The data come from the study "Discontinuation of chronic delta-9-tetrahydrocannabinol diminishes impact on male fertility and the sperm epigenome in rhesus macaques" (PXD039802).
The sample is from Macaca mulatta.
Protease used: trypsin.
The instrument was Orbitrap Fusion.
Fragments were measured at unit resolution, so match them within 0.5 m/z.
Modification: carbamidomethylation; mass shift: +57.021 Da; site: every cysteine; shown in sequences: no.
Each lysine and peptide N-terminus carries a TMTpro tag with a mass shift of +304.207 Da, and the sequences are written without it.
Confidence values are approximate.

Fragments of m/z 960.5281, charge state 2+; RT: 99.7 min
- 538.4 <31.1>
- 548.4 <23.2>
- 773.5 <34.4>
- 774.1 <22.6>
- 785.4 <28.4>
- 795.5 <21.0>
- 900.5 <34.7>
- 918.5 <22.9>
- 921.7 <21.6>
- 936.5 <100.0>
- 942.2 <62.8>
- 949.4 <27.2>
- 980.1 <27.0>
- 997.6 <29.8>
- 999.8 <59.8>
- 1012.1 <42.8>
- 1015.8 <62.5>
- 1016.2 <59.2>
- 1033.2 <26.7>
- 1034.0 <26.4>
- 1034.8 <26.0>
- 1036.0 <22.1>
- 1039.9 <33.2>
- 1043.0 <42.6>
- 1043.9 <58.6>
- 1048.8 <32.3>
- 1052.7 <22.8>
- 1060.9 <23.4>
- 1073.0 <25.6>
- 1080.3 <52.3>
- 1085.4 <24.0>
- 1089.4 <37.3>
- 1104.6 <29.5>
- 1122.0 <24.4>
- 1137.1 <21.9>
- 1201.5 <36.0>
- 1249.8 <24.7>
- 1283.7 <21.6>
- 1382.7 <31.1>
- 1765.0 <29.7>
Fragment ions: 538.4 y2; 921.7 y6; 785.4 b3; 900.5 b4; 1283.7 b8; 1382.7 b9
Top hit: MYWDVGNLVSK (confidence 0.45); else other (confidence 0.55)